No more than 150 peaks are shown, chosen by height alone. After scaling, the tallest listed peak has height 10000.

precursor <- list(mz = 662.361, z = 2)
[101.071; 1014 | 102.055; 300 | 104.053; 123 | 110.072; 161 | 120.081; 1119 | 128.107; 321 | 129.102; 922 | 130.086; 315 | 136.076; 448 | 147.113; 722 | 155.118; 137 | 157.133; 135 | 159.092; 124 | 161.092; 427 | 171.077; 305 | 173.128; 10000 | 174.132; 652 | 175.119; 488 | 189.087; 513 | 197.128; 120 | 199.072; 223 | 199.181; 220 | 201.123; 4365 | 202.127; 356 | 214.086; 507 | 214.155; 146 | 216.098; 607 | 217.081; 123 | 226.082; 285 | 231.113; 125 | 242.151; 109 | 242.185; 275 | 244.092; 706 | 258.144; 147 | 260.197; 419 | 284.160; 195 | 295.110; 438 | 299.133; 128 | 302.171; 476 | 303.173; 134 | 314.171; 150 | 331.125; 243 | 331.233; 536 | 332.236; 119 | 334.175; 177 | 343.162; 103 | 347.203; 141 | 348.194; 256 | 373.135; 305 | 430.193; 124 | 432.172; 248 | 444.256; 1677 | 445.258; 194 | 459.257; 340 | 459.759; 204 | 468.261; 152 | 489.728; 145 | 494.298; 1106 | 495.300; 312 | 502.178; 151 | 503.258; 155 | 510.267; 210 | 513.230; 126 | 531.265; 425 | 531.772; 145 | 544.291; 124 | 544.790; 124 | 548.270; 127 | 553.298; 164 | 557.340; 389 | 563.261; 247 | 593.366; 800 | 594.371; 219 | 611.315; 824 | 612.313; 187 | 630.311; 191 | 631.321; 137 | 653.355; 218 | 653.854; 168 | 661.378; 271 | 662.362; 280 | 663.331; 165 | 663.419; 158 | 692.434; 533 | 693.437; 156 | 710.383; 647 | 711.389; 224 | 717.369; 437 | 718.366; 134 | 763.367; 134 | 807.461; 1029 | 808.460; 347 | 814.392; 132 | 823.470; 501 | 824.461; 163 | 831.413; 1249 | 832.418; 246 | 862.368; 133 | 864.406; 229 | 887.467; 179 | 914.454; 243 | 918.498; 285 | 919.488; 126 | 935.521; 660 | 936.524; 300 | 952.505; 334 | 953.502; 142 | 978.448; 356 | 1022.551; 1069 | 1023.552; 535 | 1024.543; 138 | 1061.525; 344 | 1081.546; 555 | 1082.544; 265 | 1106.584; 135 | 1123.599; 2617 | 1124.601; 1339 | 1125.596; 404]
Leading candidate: TVTSQDVVYALK (prob. 99%)
Matched intensity: 66%
Backbone bonds with an ion: 10 of 11
Order not fixed by the main ion series: T1-V2
Assignments:
- y1 +K, 147.11
- y2 +L, 260.20
- y3 +A, 331.23
- y4 +Y, 494.30
- y5 +V, 593.37
- y6 +V, 692.43
- y7 +D, 807.46
- y8 +Q, 935.52
- y8++, 468.26
- y9 +S, 1022.55
- y10 +T, 1123.60
- b2 +TV, 201.12
- b3 +T, 302.17
- y1-H2O, 129.10
- y1-NH3, 130.09
- y2-H2O, 242.19
- y8-NH3, 918.50
- y8-H2O++, 459.26
- y10-H2O++, 553.30
- b3-H2O, 284.16
- a2, 173.13
- parent-H2O++, 653.36
- parent++, 662.36
- internal-TS-CO, 161.09
- internal-TS-H2O, 171.08
- internal-TS, 189.09
- internal-SQ, 216.10
- internal-QD, 244.09
- internal-DVV, 314.17
- internal-SQD, 331.13
- internal-VYA, 334.18
- internal-QDV, 343.16
- internal-SQDV, 430.19
- internal-TSQD, 432.17
- immonium Q, 101.07
- immonium Y, 136.08
- a2 M+1, 174.13
- b2 M+1, 202.13
- b3 M+1, 303.17
- y3 M+1, 332.24
- y8-H2O++ M+1, 459.76
- y4 M+1, 495.30
- y5 M+1, 594.37
- parent-H2O++ M+1, 653.85
- y6 M+1, 693.44
- y7 M+1, 808.46
- y8 M+1, 936.52
- y9 M+1, 1023.55
- y10 M+1, 1124.60
- y10 M+2, 1125.60
Probably mixed in: SIFM[Oxidation]NC[Carbamidomethyl]LPATR, charge 2, m/z 663.32; its peaks: y1 175.12, y3 347.20, b3 348.19, y4 444.26, y5 557.34, y6 717.37, y7 831.41, y8 978.45

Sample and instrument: Derived from Giardia lamblia ATCC 50803. Recorded for this sample: material: trophozoite cells; medium: TYI-S-33; strain: WB-C6; genotype: parental, metronidazole sensitive. Proteolytic enzyme: trypsin. Mass spectrometer Q Exactive Plus, fragmentation HCD.